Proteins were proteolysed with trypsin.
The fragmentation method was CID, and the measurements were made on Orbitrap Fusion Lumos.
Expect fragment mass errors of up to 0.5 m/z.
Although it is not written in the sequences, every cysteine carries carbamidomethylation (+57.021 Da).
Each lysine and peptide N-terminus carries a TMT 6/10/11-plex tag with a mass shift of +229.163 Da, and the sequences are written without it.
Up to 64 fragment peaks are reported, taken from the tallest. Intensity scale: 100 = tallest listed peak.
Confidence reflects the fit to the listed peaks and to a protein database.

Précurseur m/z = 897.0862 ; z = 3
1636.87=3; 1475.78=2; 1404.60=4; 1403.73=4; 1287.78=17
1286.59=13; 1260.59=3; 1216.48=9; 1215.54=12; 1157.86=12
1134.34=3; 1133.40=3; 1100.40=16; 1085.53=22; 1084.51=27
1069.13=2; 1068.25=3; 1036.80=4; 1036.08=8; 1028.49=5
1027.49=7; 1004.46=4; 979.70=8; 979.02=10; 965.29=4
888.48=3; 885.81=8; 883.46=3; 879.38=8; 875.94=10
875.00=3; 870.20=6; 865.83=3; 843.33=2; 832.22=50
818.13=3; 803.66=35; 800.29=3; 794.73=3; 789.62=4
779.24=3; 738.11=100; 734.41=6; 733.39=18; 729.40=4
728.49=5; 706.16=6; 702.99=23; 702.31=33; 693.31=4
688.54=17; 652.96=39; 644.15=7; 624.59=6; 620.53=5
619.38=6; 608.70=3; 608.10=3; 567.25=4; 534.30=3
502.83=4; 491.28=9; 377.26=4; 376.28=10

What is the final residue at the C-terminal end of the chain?
Lysine, i.e. K.

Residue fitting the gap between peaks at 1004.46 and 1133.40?
The gap equals 128.94 and corresponds to glutamate (E), which has a residue mass of 129.04.

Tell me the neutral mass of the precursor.
2688.237 Da. Working: subtract the proton mass 1.00728 from the m/z, then multiply by 3.

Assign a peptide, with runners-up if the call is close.
M[+15.9949]VHDFEEGGGVAMGMYNQDK
Probability: 0.99
Runners-up: nothing close

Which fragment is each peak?
y1 +K (376.28), y2 +D (491.28), y3 +Q (619.38), y4 +N (733.39), y6 +MY (1027.49), y7 +G (1084.51), y8 +M (1215.54), y9 +A (1286.59), y14^2+ (843.33), b4 (728.49), b6 +FE (1004.46), b6^2+ (502.83), b7 +E (1133.40), b7^2+ (567.25), b10^2+ +GGG (652.96), b11 +V (1403.73), b11^2+ (702.31), b12^2+ +A (738.11), b13^2+ +M (803.66), b14^2+ +G (832.22), b16^2+ +MY (979.02), b17^2+ +N (1036.08), b18^2+ +Q (1100.40), b19^2+ +D (1157.86), y5-NH3 (879.38), b15-H2O^2+ (888.48), y4 iso1 (734.41), y6 iso1 (1028.49), y7 iso1 (1085.53), b7 iso1 (1134.34), y8 iso1 (1216.48), b11 iso1 (1404.60)

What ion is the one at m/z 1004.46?
The ion observed at m/z 1004.46 is b6. It represents the first 6 residues (MVHDFE), charge 1+.

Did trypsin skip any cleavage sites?
None were missed.

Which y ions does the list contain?
y1, y2, y3, y4, y6, y7, y8, y9 and y14.